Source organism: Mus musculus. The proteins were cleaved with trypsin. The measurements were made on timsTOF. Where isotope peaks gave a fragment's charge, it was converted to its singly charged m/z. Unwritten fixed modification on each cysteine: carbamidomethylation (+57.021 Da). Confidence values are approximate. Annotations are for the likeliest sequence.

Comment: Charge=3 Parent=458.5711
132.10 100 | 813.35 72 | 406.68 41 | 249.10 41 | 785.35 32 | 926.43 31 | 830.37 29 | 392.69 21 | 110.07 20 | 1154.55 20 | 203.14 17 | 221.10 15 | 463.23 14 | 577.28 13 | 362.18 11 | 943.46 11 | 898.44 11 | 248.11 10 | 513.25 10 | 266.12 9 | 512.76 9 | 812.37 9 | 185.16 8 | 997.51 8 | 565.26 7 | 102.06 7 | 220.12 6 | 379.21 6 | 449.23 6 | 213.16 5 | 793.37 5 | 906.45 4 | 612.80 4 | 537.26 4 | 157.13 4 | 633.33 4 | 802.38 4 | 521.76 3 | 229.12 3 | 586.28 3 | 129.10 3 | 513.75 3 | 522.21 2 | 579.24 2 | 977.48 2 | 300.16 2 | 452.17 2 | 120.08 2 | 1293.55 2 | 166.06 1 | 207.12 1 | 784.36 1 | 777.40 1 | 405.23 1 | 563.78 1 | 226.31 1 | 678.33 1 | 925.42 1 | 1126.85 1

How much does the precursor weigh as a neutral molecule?
Evaluating 3 × (m/z − 1.00728) gives 1372.691 Da.

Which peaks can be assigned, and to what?
132.10  y1
203.14  y2
266.12  b2
379.21  b3
830.37  b7
943.46  b8
521.76  b9²⁺
586.28  b10²⁺
977.48  y9-H2O
248.11  b2-H2O
249.10  b2-NH3
362.18  b3-NH3
522.21  b4-NH3
579.24  b5-NH3
812.37  b7-H2O
813.35  b7-NH3
406.68  b7-H2O²⁺
926.43  b8-NH3
463.23  b8-H2O²⁺
512.76  b9-H2O²⁺
513.25  b9-NH3²⁺
1154.55  b10-NH3
577.28  b10-H2O²⁺
612.80  b11-H2O²⁺
802.38  a7
185.16  LV-CO internal
213.16  LV internal
229.12  VE internal
300.16  VEA internal
405.23  GPHL internal
102.06  Imm-E
110.07  Imm-H

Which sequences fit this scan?
QHLCGPHLVEAL, probability 0.99

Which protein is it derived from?
Insulin-1 (Ins1, P01325), residues 28 to 39.

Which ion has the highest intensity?
The m/z 132.10 peak is y1, meaning the last residue (L), charge 1+.